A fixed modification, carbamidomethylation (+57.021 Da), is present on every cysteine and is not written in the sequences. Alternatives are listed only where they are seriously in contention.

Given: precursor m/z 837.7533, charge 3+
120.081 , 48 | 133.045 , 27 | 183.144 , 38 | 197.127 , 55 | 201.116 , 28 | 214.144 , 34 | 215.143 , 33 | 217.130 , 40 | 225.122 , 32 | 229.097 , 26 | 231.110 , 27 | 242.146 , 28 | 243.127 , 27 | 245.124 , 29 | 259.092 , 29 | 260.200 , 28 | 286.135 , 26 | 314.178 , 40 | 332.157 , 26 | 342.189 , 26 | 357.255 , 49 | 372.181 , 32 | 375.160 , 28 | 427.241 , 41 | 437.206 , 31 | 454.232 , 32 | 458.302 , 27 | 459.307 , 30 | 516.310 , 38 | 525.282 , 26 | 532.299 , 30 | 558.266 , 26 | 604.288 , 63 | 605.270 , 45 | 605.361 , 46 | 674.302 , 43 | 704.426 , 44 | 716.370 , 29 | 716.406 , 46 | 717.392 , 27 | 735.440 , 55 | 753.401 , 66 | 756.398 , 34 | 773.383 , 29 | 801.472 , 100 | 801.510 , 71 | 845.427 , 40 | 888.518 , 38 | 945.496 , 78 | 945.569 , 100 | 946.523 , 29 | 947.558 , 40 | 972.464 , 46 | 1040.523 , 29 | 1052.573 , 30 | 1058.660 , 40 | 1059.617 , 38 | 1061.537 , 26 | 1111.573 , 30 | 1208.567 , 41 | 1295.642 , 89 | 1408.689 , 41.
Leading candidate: EEIFGPVMSILSFDTEAEVLER - highly likely
Chemical formula: C112H175N25O38S | Matched intensity: 18% | Protein: 4-trimethylaminobutyraldehyde dehydrogenase (ALDH9A1, P49189) | Precursor neutral mass: 2510.238 Da | Residues the ladder does not order: F4-I10, L11-S12, F13-T15, A17-E18, V19-R22
Explained peaks: {"immonium F": 120.081, "b2+": 259.092, "y5-H2O++": 314.178, "b3+": 372.181, "y4+": 516.310, "b5-H2O+": 558.266, "y6+": 716.406, "y7+": 845.427, "b9-H2O+": 972.464, "y19-H2O++": 1061.537, "y10+": 1208.567, "y12+": 1408.689}

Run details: Sample source (organism): Homo sapiens. The enzyme used for digestion was trypsin. Measurements were performed with TripleTOF 5600 as the instrument.